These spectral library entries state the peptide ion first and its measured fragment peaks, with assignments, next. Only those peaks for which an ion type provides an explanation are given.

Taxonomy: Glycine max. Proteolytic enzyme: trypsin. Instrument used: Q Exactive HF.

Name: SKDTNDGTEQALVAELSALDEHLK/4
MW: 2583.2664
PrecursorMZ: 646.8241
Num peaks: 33
185.128 20 int(AL)
185.165 25 int(LV-CO)
200.103 12 int(QA)
201.087 32 int(AE)
213.159 15 int(LV)
216.134 17 b2
240.097 16 int(EQ-H2O)
251.150 13 int(HL)
258.108 11 int(EQ)
260.196 10 y2
284.197 17 int(ALV)
300.155 27 int(VAE)
313.187 13 int(QAL)
314.169 11 int(AEL)
382.134 11 int(DEH)
397.256 23 y3
413.238 10 int(LVAE)
465.695 10 b9-H2O^2
495.219 13 int(LDEH)
526.299 28 y4
641.325 44 y5
661.277 14 b6
718.302 11 b7
754.409 47 y6
801.336 18 b8-H2O
819.347 12 b8
825.444 50 y7
912.478 100 y8
948.389 12 b9
1025.562 41 y9
1154.604 24 y10
1225.641 48 y11
1324.711 13 y12
ID confidence: high